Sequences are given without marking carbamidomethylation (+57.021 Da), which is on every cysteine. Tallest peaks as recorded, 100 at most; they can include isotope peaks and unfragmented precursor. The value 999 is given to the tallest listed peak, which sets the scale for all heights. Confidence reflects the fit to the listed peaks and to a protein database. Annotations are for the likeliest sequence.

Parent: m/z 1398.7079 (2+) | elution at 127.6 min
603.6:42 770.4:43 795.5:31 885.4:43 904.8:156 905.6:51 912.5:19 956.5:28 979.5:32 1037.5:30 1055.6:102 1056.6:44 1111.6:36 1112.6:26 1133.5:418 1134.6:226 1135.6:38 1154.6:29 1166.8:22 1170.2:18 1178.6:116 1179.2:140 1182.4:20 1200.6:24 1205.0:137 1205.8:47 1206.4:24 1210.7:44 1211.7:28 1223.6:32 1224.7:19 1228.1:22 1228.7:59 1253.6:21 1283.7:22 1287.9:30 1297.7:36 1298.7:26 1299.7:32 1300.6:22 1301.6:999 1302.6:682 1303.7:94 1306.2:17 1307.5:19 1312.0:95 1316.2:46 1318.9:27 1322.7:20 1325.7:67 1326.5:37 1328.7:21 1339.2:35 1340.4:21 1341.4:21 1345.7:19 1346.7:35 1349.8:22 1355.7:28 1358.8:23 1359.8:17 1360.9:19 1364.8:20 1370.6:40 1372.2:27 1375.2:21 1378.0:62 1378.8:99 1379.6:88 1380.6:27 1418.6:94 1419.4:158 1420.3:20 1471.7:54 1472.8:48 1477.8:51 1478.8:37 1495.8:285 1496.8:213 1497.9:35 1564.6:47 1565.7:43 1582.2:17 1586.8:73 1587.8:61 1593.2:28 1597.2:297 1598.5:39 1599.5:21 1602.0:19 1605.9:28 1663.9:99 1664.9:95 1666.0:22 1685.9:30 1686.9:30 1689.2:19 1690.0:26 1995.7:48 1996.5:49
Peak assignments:
795.5 → y6
979.5 → y8 +PS
1133.5 → y10 +PG
1301.6 → y12 +PA
1471.7 → y14 +AV
1586.8 → y15 +D
1685.9 → y16 +V
1178.6 → y23++
1111.6 → b11
1210.7 → b12 +V
1325.7 → b13 +D
1495.8 → b15 +AV
1663.9 → b17 +PA
1283.7 → y12-H2O
1378.8 → b14-H2O
1477.8 → b15-H2O
1297.7 → a13
1112.6 → b11 13C
1134.6 → y10 13C
1211.7 → b12 13C
1302.6 → y12 13C
1326.5 → b13 13C
1379.6 → b14-H2O 13C
1472.8 → y14 13C
1478.8 → b15-H2O 13C
1496.8 → b15 13C
1587.8 → y15 13C
1664.9 → b17 13C
1686.9 → y16 13C
Suggested sequence: ELVVPVAGSCVVDAVPAPGPSPSLYCR
Certainty: probable
Modifications: only the fixed ones
Chemical formula: C123H198N32O38S2
Theoretical neutral mass: 2795.3986 Da
Precursor mass error: +0.9 ppm
Intensity explained: 57%
Bond coverage: 8 of 26
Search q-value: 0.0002
Source protein: Ephrin type-B receptor 4 (EPHB4, P54760)

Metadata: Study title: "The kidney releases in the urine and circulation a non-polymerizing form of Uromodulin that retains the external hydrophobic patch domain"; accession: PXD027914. Taxonomy: Homo sapiens. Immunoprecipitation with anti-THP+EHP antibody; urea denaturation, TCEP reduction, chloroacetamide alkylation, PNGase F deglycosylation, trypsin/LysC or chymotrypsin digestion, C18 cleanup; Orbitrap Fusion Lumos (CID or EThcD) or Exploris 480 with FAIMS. Sample details: method: Orbitrap Fusion Lumos, trypsin digest, CID. The protease here was trypsin. The experiment used CID for fragmentation. Low-resolution MS/MS; allow 0.5 m/z on fragment masses.